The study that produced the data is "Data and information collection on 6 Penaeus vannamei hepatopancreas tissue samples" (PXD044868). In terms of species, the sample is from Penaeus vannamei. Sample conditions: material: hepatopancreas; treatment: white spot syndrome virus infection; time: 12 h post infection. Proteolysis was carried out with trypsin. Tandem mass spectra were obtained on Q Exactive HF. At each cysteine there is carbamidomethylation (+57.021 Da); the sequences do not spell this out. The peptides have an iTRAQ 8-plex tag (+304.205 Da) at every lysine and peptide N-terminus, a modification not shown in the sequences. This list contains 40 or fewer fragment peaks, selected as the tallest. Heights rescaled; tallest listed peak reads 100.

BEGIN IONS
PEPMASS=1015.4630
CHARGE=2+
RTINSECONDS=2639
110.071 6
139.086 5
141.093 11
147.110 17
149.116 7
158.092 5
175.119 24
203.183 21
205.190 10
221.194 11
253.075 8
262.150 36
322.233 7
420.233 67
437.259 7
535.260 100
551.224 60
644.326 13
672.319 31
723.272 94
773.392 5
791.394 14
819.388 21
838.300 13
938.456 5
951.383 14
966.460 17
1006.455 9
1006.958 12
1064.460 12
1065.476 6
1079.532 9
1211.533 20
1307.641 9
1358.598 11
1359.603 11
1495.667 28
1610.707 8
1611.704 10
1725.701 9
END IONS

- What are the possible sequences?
  DDHFFLLDGDCESR
Confidence: confident

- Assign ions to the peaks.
  110.071 (imm. H); 158.092 (y1-NH3); 175.119 (y1); 262.150 (y2); 420.233 (b1); 535.260 (b2); 551.224 (y4); 644.326 (a3); 672.319 (b3); 723.272 (y6); 791.394 (a4); 819.388 (b4); 838.300 (y7); 951.383 (y8); 966.460 (b5); 1006.455 (precursor-H2O++); 1006.958 (precursor-NH3++); 1064.460 (y9); 1079.532 (b6); 1211.533 (y10); 1307.641 (b8); 1358.598 (y11); 1359.603 (y11 isotope); 1495.667 (y12); 1610.707 (y13); 1611.704 (y13 isotope)